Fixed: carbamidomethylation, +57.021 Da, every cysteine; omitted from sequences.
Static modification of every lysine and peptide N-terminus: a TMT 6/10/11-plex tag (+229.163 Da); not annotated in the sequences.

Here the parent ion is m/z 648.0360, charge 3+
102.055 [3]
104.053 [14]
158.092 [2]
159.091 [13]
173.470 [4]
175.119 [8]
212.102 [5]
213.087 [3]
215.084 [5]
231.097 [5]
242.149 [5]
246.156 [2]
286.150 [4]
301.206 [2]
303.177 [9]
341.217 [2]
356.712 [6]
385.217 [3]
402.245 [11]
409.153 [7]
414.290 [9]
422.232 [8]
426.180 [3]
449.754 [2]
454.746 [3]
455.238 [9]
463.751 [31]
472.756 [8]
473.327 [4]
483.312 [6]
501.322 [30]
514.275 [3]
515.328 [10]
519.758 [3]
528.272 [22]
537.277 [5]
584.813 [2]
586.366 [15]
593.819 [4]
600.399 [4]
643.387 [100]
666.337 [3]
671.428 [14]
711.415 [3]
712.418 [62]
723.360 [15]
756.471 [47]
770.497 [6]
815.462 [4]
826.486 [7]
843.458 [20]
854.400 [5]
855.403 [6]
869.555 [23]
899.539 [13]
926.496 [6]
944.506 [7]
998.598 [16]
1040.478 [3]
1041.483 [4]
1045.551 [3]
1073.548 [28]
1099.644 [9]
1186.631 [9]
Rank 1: AISPNMTELIGALVGAR, 99%
Mods: only the fixed ones
Chemical formula: C82[13C]4H149N22[15N]O25S
Calculated mass: 1941.0920 Da
Mass error: -3.0 ppm
Bonds covered: 15 of 16
Organism: Chaetomium thermophilum
Peaks accounted for: 175.119 is y1, 246.156 is y2, 303.177 is y3, 402.245 is y4, 515.328 is y5, 586.366 is y6, 643.387 is y7, 756.471 is y8, 869.555 is y9, 998.598 is y10, 1099.644 is y11, 301.206 is b1, 414.290 is b2, 501.322 is b3, 712.418 is b5, 843.458 is b6, 944.506 is b7, 1073.548 is b8, 1186.631 is b9, 158.092 is y1-NH3, 286.150 is y3-NH3, 385.217 is y4-NH3, 483.312 is b3-H2O, 926.496 is b7-H2O, 473.327 is a3, 815.462 is a6, 1045.551 is a8, 212.102 is internal PN, 213.087 is internal TE-H2O, 231.097 is internal TE, 242.149 is internal IGA, 341.217 is internal GALV, 102.055 is imm. E, 104.053 is imm. M

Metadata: Sample origin: Thermochaetoides thermophila. The sample: strain: CGMCC 3.17990; material: mycelium; medium: CCM medium; time: 3 days growth; temperature: 30, 50 and 55 °C mixed in one TMT set; fraction: 18. Protein digestion was performed with trypsin. MS2 spectra: HCD, acquired on Q Exactive Plus.